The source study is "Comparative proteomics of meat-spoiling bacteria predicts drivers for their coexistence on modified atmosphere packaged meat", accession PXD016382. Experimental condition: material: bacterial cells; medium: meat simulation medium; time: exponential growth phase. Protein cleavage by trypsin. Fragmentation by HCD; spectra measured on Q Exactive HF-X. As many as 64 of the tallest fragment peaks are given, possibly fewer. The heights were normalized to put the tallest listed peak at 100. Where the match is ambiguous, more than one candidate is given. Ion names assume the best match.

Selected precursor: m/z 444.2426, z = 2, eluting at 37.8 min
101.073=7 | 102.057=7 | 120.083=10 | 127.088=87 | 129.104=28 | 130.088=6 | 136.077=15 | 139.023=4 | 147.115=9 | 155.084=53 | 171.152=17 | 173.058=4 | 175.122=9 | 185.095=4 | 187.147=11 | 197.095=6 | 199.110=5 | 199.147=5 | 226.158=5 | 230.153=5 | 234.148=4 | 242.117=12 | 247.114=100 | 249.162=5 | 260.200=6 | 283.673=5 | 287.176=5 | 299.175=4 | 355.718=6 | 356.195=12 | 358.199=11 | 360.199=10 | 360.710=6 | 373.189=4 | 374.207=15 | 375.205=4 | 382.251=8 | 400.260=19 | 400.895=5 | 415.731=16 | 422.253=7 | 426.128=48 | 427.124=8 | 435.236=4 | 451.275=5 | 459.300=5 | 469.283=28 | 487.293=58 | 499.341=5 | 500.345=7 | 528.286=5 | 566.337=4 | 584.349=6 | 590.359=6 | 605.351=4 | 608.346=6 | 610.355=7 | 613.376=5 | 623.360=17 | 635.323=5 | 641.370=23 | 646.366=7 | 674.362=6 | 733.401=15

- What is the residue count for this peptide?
  Peptide length = 9 residues.

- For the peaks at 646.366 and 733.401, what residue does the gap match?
  Subtraction gives 87.035, which matches the residue mass of serine (S) (87.032).

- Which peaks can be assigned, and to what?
  y2 +PM	247.11
y3 +L	360.20
y6 +GTK	646.37
y7 +S	733.40
y8^2+ +P	415.73
b2 +GP	155.08
b3 +S	242.12
b6 +GTK	528.29
b7 +L	641.37
y7-H2O^2+	358.20
b7-H2O	623.36
b8-H2O^2+	360.71
a2	127.09
a7	613.38
parent-H2O^2+	435.24
internal PS	185.10
internal TK	230.15
internal GTK	287.18
internal SGTK	374.21
internal GTKL	400.26
internal PSGTKL	584.35

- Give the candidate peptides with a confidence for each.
  GPSGTKLPM
P(correct): 0.95

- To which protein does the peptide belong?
  Class I SAM-dependent methyltransferase (KII88_06175, A0AB35G0I6, Leuconostoc gelidum), residues 375 to 383 (other genes whose proteins hold it: 1).

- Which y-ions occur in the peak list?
  y2, y3, y6, y7 and y8.